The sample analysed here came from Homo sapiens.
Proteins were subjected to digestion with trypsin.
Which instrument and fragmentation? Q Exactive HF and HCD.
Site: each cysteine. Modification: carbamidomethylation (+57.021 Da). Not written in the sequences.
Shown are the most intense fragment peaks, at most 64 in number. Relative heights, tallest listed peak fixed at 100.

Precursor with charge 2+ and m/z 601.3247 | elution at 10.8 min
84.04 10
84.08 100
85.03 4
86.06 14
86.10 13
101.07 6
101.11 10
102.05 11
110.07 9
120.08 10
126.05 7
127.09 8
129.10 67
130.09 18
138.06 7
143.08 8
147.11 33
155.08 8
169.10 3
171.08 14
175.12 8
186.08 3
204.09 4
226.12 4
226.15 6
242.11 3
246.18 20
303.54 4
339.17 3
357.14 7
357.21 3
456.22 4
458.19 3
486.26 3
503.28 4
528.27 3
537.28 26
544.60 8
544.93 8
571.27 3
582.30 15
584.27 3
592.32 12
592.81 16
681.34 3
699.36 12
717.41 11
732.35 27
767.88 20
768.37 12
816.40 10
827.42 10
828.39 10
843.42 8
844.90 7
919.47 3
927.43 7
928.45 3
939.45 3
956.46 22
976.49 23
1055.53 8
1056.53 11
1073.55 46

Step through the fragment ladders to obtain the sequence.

The precursor is at m/z 601.3247, its charge is 2+, and its neutral mass is 1200.635 Da.

From the C-terminus, the y series, with water plus one proton (19.018) as its origin:
y1 147.11: +128.09 = K
y2 246.18: +99.07 = V
y4 503.28: +257.10 = a gap that may be A + W, or C(+57.02) + P, or E + Q (this step gives no order)
y6 717.41: +214.13 = a gap that may be L/I + T (this step gives no order)
y8 919.47: +202.06 = a gap that may be A + M, or D + S (this step gives no order)
y9 976.49: +57.02 = G
y10 1073.55: +97.06 = P
From the last y ion to the intact peptide (MH+): 128.09 = K

b ions read from the N-terminal end; the starting point is a proton (1.007):
b2 226.15: +225.14 = a gap that may be K + P (this step gives no order)
b? 699.36: +473.21 = an unassigned stretch
b? 827.42: +128.06 = Q
b? 956.46: +129.04 = E
b? 1055.53: +99.07 = V
From: last b ion; to: whole peptide (MH+ - H2O); difference: 128.10 = K

Reading, N- to C-terminus: KPG[202.06][214.13]QEVK (unresolved stretches are given as masses).

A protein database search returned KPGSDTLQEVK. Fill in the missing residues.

202.06: SD, 202.059 by calculation
214.13: TL, 214.132 by calculation
Its calculated mass is 1200.635 Da, and the precursor gives 1200.635.

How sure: high, 99%
Interpreted peaks:
mz,ion
84.04,immonium E-18
84.08,immonium K-17
86.10,immonium L/I
101.07,immonium Q
101.11,a1
102.05,immonium E
129.10,y1-18
130.09,y1-17
147.11,y1
226.15,b2
242.11,internal-PGS
246.18,y2
357.14,internal-PGSD
357.21,y3-18
458.19,internal-PGSDT
486.26,y4-17
503.28,y4
528.27,b10^2
537.28,y10^2
571.27,internal-PGSDTL
592.32,precursor-18^2
592.81,precursor-17^2
699.36,b7
717.41,y6
827.42,b8
919.47,y8
939.45,b9-17
956.46,b9
976.49,y9
1055.53,b10
1056.53,y10-17
1073.55,y10